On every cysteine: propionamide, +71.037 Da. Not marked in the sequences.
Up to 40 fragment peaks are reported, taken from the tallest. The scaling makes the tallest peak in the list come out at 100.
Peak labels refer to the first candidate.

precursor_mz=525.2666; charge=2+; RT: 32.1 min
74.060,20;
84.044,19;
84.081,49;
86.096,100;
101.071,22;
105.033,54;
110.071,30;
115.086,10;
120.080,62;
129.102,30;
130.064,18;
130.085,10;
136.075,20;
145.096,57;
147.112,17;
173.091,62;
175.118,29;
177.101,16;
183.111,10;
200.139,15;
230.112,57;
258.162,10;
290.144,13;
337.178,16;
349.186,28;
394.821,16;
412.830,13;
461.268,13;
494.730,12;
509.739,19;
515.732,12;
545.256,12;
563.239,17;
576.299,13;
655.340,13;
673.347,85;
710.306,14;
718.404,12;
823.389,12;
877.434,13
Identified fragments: 147.112 -> y1, 461.268 -> y5, 576.299 -> y6, 673.347 -> y7, 337.178 -> y7^2, 877.434 -> y9, 173.091 -> b2, 230.112 -> b3, 129.102 -> y1-H2O, 130.085 -> y1-NH3, 655.340 -> y7-H2O, 74.060 -> a1, 145.096 -> a2, 84.081 -> K-NH3 immonium, 86.096 -> L/I immonium, 120.080 -> F immonium
Proposed peptide: TAGFPN[Deamidated]GSLGK
Estimated confidence: very strong
Other candidates: nothing close
Modifications: deamidation on N6
Formula: C46H72N12O16
Monoisotopic mass: 1048.5189 Da
Mass error: -0.3 ppm
Matched intensity: 59%
Backbone bonds with an ion: 6 of 10
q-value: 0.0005
Protein: G-protein coupled receptor family C group 5 member B (GPRC5B, Q9NZH0)
Protein positions: 347-357
Order not fixed by the main ion series: T1-A2, G7-G10

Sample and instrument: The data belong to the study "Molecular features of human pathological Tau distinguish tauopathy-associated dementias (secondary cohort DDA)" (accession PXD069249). Species sampled: Homo sapiens. Experimental condition: material: brain tissue, Brodmann area 39; extract: sarkosyl-insoluble fraction; clinical group: Pick's disease. The digest was prepared with trypsin. Acquisition: HCD on Q Exactive HF.